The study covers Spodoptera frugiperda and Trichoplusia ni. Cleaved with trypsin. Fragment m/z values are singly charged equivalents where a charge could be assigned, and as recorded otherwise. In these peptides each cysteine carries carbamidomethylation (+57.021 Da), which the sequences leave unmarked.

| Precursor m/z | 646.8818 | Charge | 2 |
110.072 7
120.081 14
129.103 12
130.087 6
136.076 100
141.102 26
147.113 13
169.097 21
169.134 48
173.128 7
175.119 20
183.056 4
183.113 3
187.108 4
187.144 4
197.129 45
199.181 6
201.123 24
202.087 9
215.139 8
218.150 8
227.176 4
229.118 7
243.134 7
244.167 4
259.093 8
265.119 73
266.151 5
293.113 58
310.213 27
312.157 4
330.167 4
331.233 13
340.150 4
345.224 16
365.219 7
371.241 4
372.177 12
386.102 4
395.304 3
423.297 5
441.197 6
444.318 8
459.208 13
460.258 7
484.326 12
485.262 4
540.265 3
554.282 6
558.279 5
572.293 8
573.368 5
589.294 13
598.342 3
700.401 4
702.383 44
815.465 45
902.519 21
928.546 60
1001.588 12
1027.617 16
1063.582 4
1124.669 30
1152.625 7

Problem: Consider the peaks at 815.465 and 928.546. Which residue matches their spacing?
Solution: The residue matching the gap of 113.081 is leucine or isoleucine (L/I), residue mass 113.084.

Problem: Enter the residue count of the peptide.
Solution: 12 amino acid residues.

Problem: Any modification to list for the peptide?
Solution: No, nothing to report.

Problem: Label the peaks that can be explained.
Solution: y1 (175.119), y3 (345.224), y4 (460.258), y5 (589.294), y6 (702.383), y7 (815.465), y8 (928.546), y9 (1027.617), y10 (1124.669), b2 (169.097), b3 (266.151), b4 (365.219), a2 (141.102), int(PVL) (310.213), int(PVLI) (423.297)

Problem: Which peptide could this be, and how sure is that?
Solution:
  PAPVLILEDAVR (0.99)

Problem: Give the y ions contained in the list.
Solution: y1, y3, y4, y5, y6, y7, y8, y9 and y10.

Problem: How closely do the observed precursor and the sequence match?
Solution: Computed m/z 646.8823, giving -0.7 ppm error.